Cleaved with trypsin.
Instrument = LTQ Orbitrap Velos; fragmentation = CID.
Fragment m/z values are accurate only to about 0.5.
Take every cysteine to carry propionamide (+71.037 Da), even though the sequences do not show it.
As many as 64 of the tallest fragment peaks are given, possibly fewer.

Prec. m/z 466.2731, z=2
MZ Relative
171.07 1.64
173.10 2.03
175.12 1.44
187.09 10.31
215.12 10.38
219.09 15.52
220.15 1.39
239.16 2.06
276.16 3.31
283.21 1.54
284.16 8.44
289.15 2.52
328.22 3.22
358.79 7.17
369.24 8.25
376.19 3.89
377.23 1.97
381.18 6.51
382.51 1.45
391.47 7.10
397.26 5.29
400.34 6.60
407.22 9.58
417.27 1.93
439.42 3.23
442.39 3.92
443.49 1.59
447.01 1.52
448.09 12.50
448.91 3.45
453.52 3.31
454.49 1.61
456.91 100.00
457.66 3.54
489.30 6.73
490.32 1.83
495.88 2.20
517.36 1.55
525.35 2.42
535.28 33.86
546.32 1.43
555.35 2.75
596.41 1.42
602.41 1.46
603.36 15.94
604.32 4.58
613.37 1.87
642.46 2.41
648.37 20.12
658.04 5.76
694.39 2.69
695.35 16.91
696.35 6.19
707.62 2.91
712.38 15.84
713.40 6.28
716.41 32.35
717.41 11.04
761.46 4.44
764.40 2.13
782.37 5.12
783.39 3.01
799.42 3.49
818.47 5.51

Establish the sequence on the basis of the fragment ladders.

Precursor at m/z 466.2731 and 2+, hence neutral mass 930.532 Da.

The y-ion series, read from the C-terminus, with a start of 19.018 (water plus a proton):
y1 175.12: +156.10 = R
y2 276.16: +101.04 = T
y3 407.22: +131.06 = M
y4 535.28: +128.06 = K/Q
y5 648.37: +113.09 = L/I
y6 761.46: +113.09 = L/I
y7 818.47: +57.01 = G
From the last y ion to the whole peptide (MH+): 113.07 = L/I

The b series is read from the N-terminus and starts from a proton (1.007):
b ion 284.16: +283.15 = a gap consistent with P + W
b ion 397.26: +113.10 = L/I
b ion 525.35: +128.09 = K/Q
From: last b ion; to: whole peptide (MH+ - H2O); difference: 388.18 = an unread stretch

The peptide in the match is LGLIQMTR, at 930.532 Da by calculation. The mass differences alone cannot distinguish L from I or K from Q.

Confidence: almost certain
Ions assigned: 175.12 y1 | 276.16 y2 | 284.16 b3 | 397.26 b4 | 407.22 y3 | 456.91 parent-H2O²⁺ | 525.35 b5 | 535.28 y4 | 648.37 y5 | 761.46 y6 | 818.47 y7